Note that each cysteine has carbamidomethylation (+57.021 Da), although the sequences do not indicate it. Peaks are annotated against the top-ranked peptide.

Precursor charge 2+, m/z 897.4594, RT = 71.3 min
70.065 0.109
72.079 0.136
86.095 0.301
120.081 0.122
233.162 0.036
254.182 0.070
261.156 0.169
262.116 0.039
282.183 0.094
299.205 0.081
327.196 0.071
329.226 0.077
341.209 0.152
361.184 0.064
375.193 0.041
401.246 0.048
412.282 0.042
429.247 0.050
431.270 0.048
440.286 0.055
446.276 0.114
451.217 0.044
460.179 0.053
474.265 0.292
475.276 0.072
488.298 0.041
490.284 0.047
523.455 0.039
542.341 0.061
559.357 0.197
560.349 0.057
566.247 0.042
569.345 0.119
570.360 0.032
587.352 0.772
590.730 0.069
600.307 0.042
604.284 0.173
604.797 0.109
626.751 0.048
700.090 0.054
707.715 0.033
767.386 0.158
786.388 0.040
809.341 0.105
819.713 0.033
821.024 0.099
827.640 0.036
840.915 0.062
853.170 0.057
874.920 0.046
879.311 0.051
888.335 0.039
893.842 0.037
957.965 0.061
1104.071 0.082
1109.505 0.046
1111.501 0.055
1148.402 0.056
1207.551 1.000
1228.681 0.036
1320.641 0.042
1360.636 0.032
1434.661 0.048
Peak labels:
ion	m/z
y4	566.25
y6 +NE	809.34
y10	1207.55
y10 2+	604.28
y11 +I	1320.64
y13 +GG	1434.66
y14 2+ +V	767.39
y15 2+ +F	840.92
b2 +IF	261.16
b5 +VGG	474.27
b6 +I	587.35
b12	1228.68
y12-NH3	1360.64
b6-H2O	569.35
a2	233.16
a5	446.28
a6	559.36
int FVGG	361.18
imm P	70.07
imm V	72.08
imm L/I	86.10
imm F	120.08
ID: IFVGGIPTTVNEDEFR
ID confidence: 0.90
PTMs: none; Chemical formula: C81H124N20O26; Mass error: +2.6 ppm; Intensity explained: 63%; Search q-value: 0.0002; Protein: Nuclear polyadenylated RNA-binding protein 4 (L484_020568, W9SBD2); Residues: 164-179; Neutral mass: 1792.904 Da

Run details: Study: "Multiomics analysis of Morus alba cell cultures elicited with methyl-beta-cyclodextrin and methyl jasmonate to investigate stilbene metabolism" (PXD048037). Source species: Morus alba. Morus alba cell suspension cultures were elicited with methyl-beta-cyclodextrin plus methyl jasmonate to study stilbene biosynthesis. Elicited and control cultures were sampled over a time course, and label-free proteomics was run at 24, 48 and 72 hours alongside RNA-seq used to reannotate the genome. Proteins were cut into peptides with trypsin. MS instrument: 6550 iFunnel Q-TOF LC/MS | fragmentation: CID.